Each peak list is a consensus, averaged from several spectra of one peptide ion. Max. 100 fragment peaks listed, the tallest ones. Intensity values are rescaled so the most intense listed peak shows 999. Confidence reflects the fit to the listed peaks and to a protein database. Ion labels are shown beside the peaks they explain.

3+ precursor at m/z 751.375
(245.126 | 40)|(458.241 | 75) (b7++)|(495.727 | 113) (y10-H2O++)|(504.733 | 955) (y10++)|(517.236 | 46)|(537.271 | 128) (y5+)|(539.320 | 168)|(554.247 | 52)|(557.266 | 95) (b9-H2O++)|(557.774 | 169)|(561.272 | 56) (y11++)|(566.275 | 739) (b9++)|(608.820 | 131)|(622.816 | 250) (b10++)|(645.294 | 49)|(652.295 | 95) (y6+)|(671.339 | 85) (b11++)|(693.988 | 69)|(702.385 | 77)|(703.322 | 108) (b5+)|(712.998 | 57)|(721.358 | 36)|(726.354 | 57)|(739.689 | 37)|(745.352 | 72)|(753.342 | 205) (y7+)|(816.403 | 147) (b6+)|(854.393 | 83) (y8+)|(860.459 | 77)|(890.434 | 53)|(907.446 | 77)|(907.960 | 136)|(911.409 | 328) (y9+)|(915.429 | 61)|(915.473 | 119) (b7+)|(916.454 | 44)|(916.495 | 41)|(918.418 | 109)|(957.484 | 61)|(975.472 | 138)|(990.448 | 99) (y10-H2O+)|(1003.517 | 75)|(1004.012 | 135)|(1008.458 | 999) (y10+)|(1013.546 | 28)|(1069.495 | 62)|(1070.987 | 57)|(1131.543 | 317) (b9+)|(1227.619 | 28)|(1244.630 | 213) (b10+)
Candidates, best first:
1) EHLHWIVTDIPGTTDASFGR (99%)
Theoretical neutral mass: 2251.1022 Da
Matched intensity: 70%
Order not shown by the fragments: E1-W5, T8-D9, A16-R20

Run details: organism=Zea mays. Fragmentation = CID.